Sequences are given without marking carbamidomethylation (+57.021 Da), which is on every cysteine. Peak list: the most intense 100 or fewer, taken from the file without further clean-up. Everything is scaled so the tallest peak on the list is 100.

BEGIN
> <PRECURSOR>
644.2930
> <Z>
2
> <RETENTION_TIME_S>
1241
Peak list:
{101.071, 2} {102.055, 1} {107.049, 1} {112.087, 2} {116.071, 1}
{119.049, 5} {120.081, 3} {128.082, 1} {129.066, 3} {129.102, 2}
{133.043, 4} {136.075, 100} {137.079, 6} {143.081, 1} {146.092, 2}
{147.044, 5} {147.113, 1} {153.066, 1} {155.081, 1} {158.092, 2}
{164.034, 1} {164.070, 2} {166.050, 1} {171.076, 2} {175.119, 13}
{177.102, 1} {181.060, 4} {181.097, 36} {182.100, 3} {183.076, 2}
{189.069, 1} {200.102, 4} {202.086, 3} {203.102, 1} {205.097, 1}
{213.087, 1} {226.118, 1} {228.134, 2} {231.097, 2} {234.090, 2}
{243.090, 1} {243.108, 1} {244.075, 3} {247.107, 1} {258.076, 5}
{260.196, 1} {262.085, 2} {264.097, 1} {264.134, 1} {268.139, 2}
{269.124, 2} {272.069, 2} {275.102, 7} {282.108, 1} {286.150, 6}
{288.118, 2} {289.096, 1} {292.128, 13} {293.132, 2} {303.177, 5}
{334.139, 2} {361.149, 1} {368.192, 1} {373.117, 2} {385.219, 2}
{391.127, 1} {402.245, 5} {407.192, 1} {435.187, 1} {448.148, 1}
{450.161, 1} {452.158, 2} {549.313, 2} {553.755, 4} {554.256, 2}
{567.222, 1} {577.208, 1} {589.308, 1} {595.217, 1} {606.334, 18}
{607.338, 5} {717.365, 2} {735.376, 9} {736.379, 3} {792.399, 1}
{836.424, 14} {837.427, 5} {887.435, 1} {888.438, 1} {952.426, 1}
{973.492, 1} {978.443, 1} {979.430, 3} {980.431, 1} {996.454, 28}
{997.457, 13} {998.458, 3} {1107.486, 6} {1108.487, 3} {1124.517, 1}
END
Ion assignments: imm(Q) (101.071); imm(E) (102.055); imm(R-NH3) (112.087); imm(F) (120.081); imm(C(cam)) (133.043); imm(Y) (136.075); imm(Y)+i (137.079); y1-NH3 (158.092); y1 (175.119); internal GF-CO (177.102); internal TE-CO (203.102); internal GF (205.097); internal TE-H2O (213.087); internal VQ (228.134); internal TE (231.097); internal CT-CO (234.090); internal CT-H2O (244.075); internal CT (262.085); a2 (264.134); b2-NH3 (275.102); y2-NH3 (286.150); internal TEG (288.118); internal QC (289.096); b2 (292.128); b2+i (293.132); y2 (303.177); internal EGF (334.139); y6(2+) (368.192); internal CTE-H2O (373.117); y3-NH3 (385.219); internal CTE (391.127); y3 (402.245); internal TEGF (435.187); internal CTEG (448.148); b3 (452.158); y4 (549.313); y9-H2O(2+) (553.755); y9-H2O(2+)+i (554.256); y5-NH3 (589.308); y5 (606.334); y5+i (607.338); y6-H2O (717.365); y6 (735.376); y6+i (736.379); y7 (836.424); y7+i (837.427); y8-H2O (978.443); y8-NH3 (979.430); y8-NH3+i (980.431); y8 (996.454); y8+i (997.457); y8+2i (998.458); y9-NH3 (1107.486); y9-NH3+i (1108.487); y9 (1124.517)
Ranked matches: {"YQCTEGFVQR": "99%"}
Modified residues: only the fixed ones
Formula: C55H82N16O18S
Calculated mass: 1286.5714 Da
Precursor error: +0.1 ppm
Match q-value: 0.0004
Stretches of unproven order: none

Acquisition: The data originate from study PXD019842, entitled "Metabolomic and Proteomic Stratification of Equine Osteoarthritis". The biological source of the sample is Equus caballus. Enzyme used for proteolysis: trypsin. MS used: Q Exactive.